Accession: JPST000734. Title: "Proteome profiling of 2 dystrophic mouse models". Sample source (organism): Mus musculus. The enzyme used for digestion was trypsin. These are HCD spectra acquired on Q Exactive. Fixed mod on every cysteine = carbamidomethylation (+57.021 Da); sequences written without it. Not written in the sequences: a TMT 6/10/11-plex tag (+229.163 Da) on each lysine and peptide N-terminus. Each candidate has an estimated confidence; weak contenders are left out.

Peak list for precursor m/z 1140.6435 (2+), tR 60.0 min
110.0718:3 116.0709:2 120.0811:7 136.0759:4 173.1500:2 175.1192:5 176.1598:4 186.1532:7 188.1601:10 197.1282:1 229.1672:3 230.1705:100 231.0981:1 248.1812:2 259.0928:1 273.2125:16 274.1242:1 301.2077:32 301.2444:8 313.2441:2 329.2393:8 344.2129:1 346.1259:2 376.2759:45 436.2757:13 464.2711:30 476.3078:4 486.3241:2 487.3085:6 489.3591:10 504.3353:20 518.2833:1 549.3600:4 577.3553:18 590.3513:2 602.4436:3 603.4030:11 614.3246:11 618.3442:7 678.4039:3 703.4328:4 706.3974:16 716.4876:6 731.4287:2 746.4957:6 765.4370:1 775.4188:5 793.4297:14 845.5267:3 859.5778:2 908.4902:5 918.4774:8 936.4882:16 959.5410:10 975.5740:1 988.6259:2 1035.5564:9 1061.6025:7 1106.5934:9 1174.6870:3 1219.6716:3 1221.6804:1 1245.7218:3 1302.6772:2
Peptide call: AYLESE[Methyl]VAISEELVQK
Est. probability: 0.90
Modified residues: methylation on E6; Chemical formula: C97[13C]8H172N20[15N]2O33; Precursor mass error: +2.6 ppm; Matched intensity: 76%; Source protein: Reticulon-4 (Rtn4, Q99P72); Location: 1045-1060; Residues the ladder does not order: S10-E11
Fragment assignments:
cleaved tag	230.1705
y1	376.2759
b1	301.2077
b2	464.2711
y2	504.3353
b3	577.3553
b6	936.4882
a1	273.2125
b4	706.3974
b5	793.4297
a2	436.2757
y3	603.4030
b7	1035.5564
b8	1106.5934
b6-H2O	918.4774
y7	1061.6025
y4	716.4876
y2-NH3	487.3085
a6	908.4902
b5-H2O	775.4188
a3	549.3600
imm Y	136.0759
y9	1245.7218
a4	678.4039
b9	1219.6716
y5	845.5267
y8	1174.6870
y2-H2O	486.3241
internal-SEE	346.1259
internal-SE[Methyl]	231.0981
a5	765.4370
internal-EE	259.0928